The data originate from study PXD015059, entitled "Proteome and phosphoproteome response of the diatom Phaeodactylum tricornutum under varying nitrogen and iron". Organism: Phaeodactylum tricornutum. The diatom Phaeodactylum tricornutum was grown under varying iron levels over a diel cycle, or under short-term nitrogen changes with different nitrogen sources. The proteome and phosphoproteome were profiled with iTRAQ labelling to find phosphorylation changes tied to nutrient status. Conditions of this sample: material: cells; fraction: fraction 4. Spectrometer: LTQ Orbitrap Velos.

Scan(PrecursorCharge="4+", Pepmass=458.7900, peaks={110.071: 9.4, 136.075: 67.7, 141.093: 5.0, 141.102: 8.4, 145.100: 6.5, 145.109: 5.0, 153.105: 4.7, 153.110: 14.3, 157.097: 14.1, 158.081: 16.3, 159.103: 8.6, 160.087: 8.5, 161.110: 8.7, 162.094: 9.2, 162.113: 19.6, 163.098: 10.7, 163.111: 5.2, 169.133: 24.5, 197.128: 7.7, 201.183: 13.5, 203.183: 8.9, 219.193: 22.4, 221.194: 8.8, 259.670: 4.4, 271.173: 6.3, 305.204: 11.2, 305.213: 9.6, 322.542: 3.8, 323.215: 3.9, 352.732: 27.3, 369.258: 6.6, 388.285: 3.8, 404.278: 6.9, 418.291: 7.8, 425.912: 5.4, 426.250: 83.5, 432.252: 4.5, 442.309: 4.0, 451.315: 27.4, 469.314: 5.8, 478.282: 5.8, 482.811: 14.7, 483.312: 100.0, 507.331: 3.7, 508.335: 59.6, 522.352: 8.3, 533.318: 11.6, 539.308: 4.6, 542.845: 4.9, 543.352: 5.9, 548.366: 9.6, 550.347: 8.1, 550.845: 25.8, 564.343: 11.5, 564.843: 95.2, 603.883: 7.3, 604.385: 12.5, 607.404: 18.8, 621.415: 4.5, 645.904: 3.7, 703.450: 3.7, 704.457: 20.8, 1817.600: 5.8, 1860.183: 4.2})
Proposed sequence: (itraq8)-IDK(itraq8)YPVGK(itraq8) (prob. 0.99)
Modified residues: an iTRAQ 8-plex tag on the N-terminus, an iTRAQ 8-plex tag on K3 and an iTRAQ 8-plex tag on K8
Chemical formula: C64[13C]21H142N19[15N]3O21
Calculated monoisotopic mass: 1831.1335 Da
Precursor mass error: -1.4 ppm
Explained intensity: 50%
Cleavages seen: 7 of 7
Residues the ladder does not order: none
Fragment ions: imm. Y (136.075); internal VG (157.097); internal PV-CO (169.133); internal PV (197.128); tag ion (305.213); y4++ (352.732); b1 (418.291); y1 (451.315); b3++ (483.312); y2 (508.335); b2 (533.318); b4++ (564.843); y3 (607.404); y4 (704.457)